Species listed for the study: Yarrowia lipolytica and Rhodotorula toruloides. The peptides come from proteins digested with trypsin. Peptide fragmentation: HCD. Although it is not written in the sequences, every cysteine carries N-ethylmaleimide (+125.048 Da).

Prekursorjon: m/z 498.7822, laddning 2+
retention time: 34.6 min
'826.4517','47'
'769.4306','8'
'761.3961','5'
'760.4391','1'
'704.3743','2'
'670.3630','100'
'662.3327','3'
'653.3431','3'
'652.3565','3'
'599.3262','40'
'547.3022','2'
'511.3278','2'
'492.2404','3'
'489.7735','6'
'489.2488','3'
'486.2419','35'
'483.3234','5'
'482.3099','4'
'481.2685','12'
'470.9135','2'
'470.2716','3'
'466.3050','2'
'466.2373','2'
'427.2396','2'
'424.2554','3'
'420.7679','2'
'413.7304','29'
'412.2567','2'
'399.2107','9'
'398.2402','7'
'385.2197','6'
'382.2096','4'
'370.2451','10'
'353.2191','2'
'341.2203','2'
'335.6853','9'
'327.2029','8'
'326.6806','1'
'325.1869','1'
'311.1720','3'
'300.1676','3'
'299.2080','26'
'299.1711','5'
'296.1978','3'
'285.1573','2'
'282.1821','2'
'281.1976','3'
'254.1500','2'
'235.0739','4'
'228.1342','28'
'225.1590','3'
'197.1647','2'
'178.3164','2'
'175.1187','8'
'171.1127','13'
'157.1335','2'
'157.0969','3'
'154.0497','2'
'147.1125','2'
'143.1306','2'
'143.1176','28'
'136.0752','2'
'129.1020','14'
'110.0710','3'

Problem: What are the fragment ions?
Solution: 110.0710 (imm(H)); 129.1020 (int(GV-28)); 143.1176 (a2); 157.0969 (int(GV)); 171.1127 (b2); 175.1187 (y1); 228.1342 (b3); 299.2080 (a4); 300.1676 (y5^2); 326.6806 (y6-18^2); 327.2029 (b4); 335.6853 (y6^2); 341.2203 (int(LGVA)); 370.2451 (a5); 385.2197 (y7^2); 398.2402 (b5); 399.2107 (y3); 413.7304 (y8^2); 470.2716 (y9^2); 486.2419 (y4); 489.7735 (p-18^2); 511.3278 (b6); 599.3262 (y5); 652.3565 (y6-18); 653.3431 (y6-17); 670.3630 (y6); 769.4306 (y7); 826.4517 (y8)

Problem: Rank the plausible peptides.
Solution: GLGVALSSHR
Confidence in the match: very high, 99%